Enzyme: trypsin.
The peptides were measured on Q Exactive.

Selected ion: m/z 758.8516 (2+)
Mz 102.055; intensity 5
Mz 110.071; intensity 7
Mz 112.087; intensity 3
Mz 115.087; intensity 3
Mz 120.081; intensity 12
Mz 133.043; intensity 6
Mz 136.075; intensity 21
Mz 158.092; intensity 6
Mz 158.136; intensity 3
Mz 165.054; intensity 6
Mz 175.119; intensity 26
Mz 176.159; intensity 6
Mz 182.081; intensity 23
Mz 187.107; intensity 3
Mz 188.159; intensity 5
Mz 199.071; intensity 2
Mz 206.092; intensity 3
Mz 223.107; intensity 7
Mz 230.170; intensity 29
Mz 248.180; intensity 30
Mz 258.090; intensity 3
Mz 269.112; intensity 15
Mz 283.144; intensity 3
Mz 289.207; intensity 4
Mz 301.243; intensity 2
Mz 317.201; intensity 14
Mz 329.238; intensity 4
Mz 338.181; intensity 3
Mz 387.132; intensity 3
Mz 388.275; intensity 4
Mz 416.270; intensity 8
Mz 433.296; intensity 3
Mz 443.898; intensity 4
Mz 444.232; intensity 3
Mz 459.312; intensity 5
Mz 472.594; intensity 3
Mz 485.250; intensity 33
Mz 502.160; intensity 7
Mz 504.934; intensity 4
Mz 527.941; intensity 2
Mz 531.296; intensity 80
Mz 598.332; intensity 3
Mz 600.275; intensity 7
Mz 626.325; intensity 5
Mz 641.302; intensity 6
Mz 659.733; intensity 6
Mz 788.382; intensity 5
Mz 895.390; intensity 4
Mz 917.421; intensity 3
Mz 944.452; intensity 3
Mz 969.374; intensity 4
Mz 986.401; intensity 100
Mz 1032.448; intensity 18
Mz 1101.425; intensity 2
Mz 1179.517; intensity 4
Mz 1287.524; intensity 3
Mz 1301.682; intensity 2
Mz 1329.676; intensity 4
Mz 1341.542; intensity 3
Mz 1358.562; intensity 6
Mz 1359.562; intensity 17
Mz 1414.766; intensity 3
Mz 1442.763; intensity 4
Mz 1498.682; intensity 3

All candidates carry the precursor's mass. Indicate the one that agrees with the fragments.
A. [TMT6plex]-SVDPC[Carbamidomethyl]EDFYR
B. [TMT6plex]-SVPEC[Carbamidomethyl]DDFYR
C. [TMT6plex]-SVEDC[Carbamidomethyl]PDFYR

Answer: A

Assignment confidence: confident, 99%
Fragment annotation: {"986.401": "y7", "531.296": "b3", "485.250": "y3", "230.170": "intact tag", "175.119": "y1", "136.075": "imm Y", "1032.448": "b7", "317.201": "b1", "120.081": "imm F", "416.270": "b2", "502.160": "int DPC[Carbamidomethyl]E", "600.275": "y4", "158.092": "y1-NH3", "133.043": "imm C(cam)", "788.382": "b5", "102.055": "imm E", "1179.517": "b8", "289.207": "a1", "388.275": "a2", "969.374": "y7-NH3", "917.421": "b6", "258.090": "int PC[Carbamidomethyl]", "387.132": "int PC[Carbamidomethyl]E", "112.087": "imm R-NH3", "338.181": "y2", "1101.425": "y8"}